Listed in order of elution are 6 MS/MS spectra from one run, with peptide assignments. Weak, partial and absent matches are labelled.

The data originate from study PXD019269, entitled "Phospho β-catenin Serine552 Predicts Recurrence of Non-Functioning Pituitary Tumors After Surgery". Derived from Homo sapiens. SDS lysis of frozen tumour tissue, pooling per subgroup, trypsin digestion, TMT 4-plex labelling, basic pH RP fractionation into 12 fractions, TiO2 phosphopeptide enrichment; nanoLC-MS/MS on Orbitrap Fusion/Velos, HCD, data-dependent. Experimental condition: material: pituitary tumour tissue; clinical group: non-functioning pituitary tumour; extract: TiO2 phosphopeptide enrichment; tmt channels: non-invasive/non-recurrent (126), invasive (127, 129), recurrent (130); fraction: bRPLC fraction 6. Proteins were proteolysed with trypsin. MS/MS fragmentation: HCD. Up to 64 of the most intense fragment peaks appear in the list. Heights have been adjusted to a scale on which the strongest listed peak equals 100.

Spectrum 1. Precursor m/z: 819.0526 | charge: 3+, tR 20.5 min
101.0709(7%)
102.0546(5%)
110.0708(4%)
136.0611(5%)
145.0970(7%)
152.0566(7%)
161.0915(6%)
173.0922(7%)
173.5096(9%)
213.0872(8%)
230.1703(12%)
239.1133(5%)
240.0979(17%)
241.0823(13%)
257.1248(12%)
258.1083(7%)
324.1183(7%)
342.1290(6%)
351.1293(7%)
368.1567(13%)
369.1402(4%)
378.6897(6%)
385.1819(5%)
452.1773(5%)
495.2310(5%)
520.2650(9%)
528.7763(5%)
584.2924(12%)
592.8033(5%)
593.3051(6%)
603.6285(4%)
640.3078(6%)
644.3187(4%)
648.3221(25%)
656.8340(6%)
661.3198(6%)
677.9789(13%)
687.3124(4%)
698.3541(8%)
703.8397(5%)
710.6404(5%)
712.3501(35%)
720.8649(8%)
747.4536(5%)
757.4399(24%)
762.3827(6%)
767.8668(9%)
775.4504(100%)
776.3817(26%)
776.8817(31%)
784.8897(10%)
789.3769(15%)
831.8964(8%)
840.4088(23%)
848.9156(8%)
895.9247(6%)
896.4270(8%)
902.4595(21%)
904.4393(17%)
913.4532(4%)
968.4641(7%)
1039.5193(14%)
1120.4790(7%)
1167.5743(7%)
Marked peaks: y2 +AA 161.0915, b4 661.3198, b5 +Q 789.3769, b6 +L 902.4595, b7 +H 1039.5193, b7 2+ 520.2650, b8 +Q 1167.5743, b8 2+ 584.2924, b9 2+ +Q 648.3221, b10 2+ +Q 712.3501, b11 2+ +Q 776.3817, b12 2+ +Q 840.4088, b13 2+ +Q 904.4393, b14 2+ +Q 968.4641, b10-NH3 2+ 703.8397, b11-NH3 2+ 767.8668, b12-NH3 2+ 831.8964, b13-NH3 2+ 895.9247, int(QQQ) 385.1819, imm. Q 101.0709, imm. E 102.0546, imm. H 110.0708, tag ion 230.1703, b11 2+ iso1 776.8817, b13-NH3 2+ iso1 896.4270
Peptide candidates:
1. [TMT6plex]-AAC[Carbamidomethyl]EQLHQQQQQQQEETAA, 99%
Error: -1.5 ppm
Order not shown by the fragments: A1-E4, E15-T17

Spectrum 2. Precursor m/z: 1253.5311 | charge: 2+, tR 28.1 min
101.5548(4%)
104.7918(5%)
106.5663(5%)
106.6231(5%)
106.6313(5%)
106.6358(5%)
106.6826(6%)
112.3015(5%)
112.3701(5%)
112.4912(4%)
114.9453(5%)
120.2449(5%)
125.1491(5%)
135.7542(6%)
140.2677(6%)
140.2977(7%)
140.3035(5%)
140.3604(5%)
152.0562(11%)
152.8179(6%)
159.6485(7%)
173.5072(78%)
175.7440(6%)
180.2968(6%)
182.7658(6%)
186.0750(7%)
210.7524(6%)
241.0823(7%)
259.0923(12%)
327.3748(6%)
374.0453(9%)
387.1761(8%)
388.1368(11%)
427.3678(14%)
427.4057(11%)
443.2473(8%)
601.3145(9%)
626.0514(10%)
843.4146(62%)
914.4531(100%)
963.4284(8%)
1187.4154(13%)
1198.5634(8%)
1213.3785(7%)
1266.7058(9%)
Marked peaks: b4 601.3145, b6 +NQ 843.4146, b7 +A 914.4531, int(EEE) 388.1368
Peptide candidates:
1. [TMT6plex]-AEGNNQAPGEEEEEEEEATNT, 60%

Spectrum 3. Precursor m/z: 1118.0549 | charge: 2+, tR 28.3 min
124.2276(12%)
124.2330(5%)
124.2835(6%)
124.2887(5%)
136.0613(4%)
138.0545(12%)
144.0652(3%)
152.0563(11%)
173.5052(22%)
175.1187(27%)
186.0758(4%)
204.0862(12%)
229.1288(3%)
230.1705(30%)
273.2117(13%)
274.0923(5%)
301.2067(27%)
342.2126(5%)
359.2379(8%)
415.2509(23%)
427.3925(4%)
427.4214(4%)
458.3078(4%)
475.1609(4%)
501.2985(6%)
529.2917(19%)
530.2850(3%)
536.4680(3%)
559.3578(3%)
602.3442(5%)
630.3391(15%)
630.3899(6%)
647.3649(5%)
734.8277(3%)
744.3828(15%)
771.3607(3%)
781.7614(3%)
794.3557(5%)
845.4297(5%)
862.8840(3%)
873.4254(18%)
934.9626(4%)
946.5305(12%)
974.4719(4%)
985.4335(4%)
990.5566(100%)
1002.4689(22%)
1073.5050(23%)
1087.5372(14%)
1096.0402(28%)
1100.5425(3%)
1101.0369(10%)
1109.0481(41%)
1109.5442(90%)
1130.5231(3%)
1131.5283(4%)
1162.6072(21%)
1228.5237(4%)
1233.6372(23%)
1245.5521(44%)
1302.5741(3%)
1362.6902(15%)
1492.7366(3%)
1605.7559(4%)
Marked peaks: y1 +R 175.1187, y3 +LA 359.2379, y4 +V 458.3078, y5 +T 559.3578, y6 +A 630.3899, y10 990.5566, y12 +GD 1162.6072, y13 +A 1233.6372, y14 +E 1362.6902, y16 +NE 1605.7559, b1 +[TMT6plex]-A 301.2067, b2 +N 415.2509, b3 +N 529.2917, b4 +T 630.3391, b5 +N 744.3828, b6 +E 873.4254, b7 +E 1002.4689, b8 +A 1073.5050, b9 +G 1130.5231, b10 +D 1245.5521, b11 +G 1302.5741, y2-NH3 229.1288, y3-NH3 342.2126, b7-NH3 985.4335, b10-NH3 1228.5237, a1 273.2117, a3 501.2985, a4 602.3442, a6 845.4297, a7 974.4719, parent-H2O 2+ 1109.0481, parent-NH3 2+ 1109.5442, tag ion 230.1705, b9 iso1 1131.5283
Peptide candidates:
1. [TMT6plex]-ANNTNEEAGDGTTTATVLAR, 99%
Error: -1.1 ppm
Order not shown by the fragments: L18-A19

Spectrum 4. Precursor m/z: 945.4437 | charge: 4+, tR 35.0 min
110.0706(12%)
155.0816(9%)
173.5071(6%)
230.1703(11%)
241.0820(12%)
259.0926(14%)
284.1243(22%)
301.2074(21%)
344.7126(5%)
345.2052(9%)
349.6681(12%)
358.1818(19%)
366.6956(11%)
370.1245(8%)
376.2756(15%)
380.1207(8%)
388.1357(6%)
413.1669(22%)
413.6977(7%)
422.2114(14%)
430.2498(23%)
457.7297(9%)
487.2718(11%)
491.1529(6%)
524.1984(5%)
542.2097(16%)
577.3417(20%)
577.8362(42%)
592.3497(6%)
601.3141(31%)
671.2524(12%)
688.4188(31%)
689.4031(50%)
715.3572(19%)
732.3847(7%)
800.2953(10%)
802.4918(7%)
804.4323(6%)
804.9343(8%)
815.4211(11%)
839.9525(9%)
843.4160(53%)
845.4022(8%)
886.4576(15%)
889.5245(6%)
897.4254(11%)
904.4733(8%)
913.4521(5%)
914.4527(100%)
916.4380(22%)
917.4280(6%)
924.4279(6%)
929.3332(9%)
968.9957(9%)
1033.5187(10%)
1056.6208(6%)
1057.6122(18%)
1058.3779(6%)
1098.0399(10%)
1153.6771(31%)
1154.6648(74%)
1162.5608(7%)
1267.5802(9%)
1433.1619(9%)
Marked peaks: y1 +K[TMT6plex] 376.2756, y3 +SQ[Deamidated] 592.3497, y4 +P 689.4031, y4 2+ 345.2052, y5 +L 802.4918, y6 +S 889.5245, y8 +PA 1057.6122, y9 +P 1154.6648, y9 2+ 577.8362, y13 2+ 804.4323, y14 2+ +A 839.9525, y15 2+ +E 904.4733, y16 2+ +E 968.9957, y17 2+ +E 1033.5187, y18 2+ +E 1098.0399, y19 2+ +E 1162.5608, y24 2+ 1433.1619, b1 +[TMT6plex]-A 301.2074, b2 +E 430.2498, b3 +G 487.2718, b4 +N 601.3141, b5 +N 715.3572, b6 +Q 843.4160, b7 +A 914.4527, b7-NH3 897.4254, a6 815.4211, a7 886.4576, int(PG) 155.0816, int(EE-H2O) 241.0820, int(EE) 259.0926, int(PGE) 284.1243, int(EEE-H2O) 370.1245, int(EEE) 388.1357, int(PGEE) 413.1669, int(PGEEE) 542.2097, int(PGEEEE) 671.2524, imm. H 110.0706, tag ion 230.1703, y13 2+ iso1 804.9343
Peptide candidates:
1. [TMT6plex]-AEGNNQAPGEEEEEEEEATNTHPPASLPSQ[Deamidated]K[TMT6plex], 95%
Error: -1.0 ppm
Order not shown by the fragments: P8-E12, T19-H22, P24-A25, S29-Q30

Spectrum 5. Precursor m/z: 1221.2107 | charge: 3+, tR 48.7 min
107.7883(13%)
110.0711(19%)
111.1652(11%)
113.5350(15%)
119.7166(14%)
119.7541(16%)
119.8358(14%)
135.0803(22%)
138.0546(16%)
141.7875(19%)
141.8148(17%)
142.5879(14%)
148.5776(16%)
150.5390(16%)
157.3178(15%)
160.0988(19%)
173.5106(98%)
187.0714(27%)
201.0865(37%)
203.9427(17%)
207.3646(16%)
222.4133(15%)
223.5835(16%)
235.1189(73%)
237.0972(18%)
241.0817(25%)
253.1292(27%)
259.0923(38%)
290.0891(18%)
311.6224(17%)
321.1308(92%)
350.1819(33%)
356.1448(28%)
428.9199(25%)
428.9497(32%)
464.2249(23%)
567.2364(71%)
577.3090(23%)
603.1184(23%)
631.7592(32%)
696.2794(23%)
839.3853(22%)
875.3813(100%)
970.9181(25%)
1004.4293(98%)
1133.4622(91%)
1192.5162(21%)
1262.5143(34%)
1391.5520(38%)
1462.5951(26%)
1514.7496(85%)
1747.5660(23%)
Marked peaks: y2 +HP 253.1292, y3 +P 350.1819, y4 +N 464.2249, y5 +L 577.3090, y14 1514.7496, b5 875.3813, b6 +E 1004.4293, b7 +E 1133.4622, b8 +E 1262.5143, b9 +E 1391.5520, b10 +A 1462.5951, y2-H2O 235.1189, int(PEE) 356.1448, imm. H 110.0711
Peptide candidates:
1. [TMT6plex]-EEEEEEEEEAEAGEEAVPEEEGPTVVLNPHP, 90%
Error: -1.7 ppm
Order not shown by the fragments: E1-E5, E11-V17, P18-V26, H30-P31

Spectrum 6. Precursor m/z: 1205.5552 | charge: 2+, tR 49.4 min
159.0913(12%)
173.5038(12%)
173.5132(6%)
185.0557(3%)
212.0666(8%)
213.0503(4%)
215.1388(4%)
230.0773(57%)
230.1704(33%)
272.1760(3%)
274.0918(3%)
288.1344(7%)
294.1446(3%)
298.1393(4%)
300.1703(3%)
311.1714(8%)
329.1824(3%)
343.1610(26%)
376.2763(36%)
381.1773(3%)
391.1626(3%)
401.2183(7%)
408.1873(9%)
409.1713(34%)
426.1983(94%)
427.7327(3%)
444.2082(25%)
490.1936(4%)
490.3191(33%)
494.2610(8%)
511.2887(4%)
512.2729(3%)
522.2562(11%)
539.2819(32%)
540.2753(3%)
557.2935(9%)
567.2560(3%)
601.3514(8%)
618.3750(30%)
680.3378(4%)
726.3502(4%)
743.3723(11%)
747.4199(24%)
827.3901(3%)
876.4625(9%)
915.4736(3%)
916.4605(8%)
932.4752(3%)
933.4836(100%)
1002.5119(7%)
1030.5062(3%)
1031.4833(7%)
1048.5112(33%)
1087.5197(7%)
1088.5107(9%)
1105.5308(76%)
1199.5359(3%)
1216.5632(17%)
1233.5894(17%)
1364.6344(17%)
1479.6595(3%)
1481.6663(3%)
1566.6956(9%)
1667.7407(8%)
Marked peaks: y1 +K[TMT6plex] 376.2763, y2 +N 490.3191, y3 +Q 618.3750, y4 +E 747.4199, y5 +E 876.4625, y6 +G 933.4836, y7 +D 1048.5112, y8 +G 1105.5308, y9 +Q 1233.5894, y10 +M 1364.6344, y11 +D 1479.6595, y12 +S 1566.6956, y13 +T 1667.7407, b2 +DN 230.0773, b3 +L 343.1610, b4 +T 444.2082, b5 +L 557.2935, b6 +W 743.3723, y3-NH3 601.3514, y6-H2O 915.4736, y6-NH3 916.4605, y7-H2O 1030.5062, y7-NH3 1031.4833, y8-H2O 1087.5197, y8-NH3 1088.5107, y9-NH3 1216.5632, b2-H2O 212.0666, b2-NH3 213.0503, b4-H2O 426.1983, b5-H2O 539.2819, b6-NH3 726.3502, b7-NH3 827.3901, int(LT) 215.1388, int(LW-CO) 272.1760, int(WT) 288.1344, int(LW) 300.1703, int(NLT-H2O) 311.1714, int(NLT) 329.1824, int(TLW) 401.2183, int(WTSD) 490.1936, imm. W 159.0913, tag ion 230.1704
Peptide candidates:
1. DNLTLWTSDMQGDGEEQNK[TMT6plex], 99%
Error: +0.1 ppm
Order not shown by the fragments: D1-N2